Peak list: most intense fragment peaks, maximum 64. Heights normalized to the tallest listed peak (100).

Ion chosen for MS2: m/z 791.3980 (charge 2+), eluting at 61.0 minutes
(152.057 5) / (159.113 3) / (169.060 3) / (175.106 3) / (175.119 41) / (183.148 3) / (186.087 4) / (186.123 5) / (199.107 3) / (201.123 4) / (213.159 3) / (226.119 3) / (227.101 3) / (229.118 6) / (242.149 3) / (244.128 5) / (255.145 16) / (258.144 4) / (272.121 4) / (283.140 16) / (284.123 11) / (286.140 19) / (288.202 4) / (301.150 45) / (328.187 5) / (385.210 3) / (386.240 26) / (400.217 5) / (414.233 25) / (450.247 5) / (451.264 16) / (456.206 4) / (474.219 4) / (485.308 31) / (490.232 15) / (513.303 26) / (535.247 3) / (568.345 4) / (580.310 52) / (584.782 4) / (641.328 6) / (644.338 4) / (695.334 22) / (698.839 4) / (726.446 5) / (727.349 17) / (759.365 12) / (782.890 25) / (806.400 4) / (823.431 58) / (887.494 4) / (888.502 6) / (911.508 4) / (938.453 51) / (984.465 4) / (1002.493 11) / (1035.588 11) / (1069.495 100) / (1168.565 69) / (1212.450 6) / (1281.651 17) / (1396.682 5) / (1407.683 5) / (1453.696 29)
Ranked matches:
- KGDIVMDKDEYIR (0.99)
Formula: C68H112N18O23S | Theoretical neutral mass: 1580.7868 Da | Precursor error: -3.4 ppm | Intensity explained: 86% | Bonds covered: 12 of 12 | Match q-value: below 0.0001 | Protein: Acetyl-CoA acetyltransferase (phbA, Q5LXA8) | Protein positions: 207-219 | Order not fixed by the main ion series: none
Fragment matches:
y8	1069.495
y9	1168.565
y6	823.431
y4	580.310
y7	938.453
b3	301.150
y1	175.119
a5	485.308
y12	1453.696
a4	386.240
b5	513.303
b4	414.233
precursor-17^2	782.890
y5	695.334
internal-GDI	286.140
y10	1281.651
y12^2	727.349
y3	451.264
b3-18	283.140
b7	759.365
b3-17	284.123
b9	1002.493
y10^2	641.328
internal-DI	229.118
internal-DK	244.128
y11	1396.682
b2	186.123
b12	1407.683
internal-DIV	328.187
b6	644.338
y11^2	698.839
b9-18	984.465
y2	288.202
internal-DI-28	201.123
y6-17	806.400
y9^2	584.782
y8^2	535.247
internal-GDIV	385.210
internal-IV	213.159

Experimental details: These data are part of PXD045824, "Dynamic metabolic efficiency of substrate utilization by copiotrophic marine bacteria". The study's record names Alteromonas macleodii and Ruegeria pomeroyi DSS-3. The sample: strain: DSS-3; material: cells; medium: acetate. Proteins were digested with trypsin. Which instrument? Orbitrap Fusion.